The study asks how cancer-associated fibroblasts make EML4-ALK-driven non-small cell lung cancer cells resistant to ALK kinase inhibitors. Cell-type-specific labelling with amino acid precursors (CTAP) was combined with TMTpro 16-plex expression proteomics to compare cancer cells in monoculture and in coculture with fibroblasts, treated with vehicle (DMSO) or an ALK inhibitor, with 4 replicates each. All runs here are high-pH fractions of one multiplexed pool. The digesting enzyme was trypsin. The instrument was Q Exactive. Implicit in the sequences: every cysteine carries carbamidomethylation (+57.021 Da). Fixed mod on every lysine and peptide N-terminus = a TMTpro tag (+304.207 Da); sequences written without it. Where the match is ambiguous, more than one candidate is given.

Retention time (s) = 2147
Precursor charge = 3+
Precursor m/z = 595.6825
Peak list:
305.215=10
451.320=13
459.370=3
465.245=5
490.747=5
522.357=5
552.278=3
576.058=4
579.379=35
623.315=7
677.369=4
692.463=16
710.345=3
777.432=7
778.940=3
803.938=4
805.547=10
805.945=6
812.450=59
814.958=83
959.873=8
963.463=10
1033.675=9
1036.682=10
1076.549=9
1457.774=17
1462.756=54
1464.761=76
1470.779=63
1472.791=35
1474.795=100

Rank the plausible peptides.
CSASNRIIGAK - almost certain, 99%

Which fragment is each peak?
451.320	y1
522.357	y2
579.379	y3
692.463	y4
805.547	y5
465.245	b1
552.278	b2
623.315	b3
710.345	b4
490.747	b6^2+
963.463	b6-17
1076.549	b7-17
305.215	cleaved tag

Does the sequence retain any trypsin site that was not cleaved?
Yes, 1: after R6.

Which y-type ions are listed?
y1, y2, y3, y4 and y5.

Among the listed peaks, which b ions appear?
b1, b2, b3, b4 and b6.

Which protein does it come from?
Small ribosomal subunit protein eS21 (RPS21, P63220), residues 17 to 27.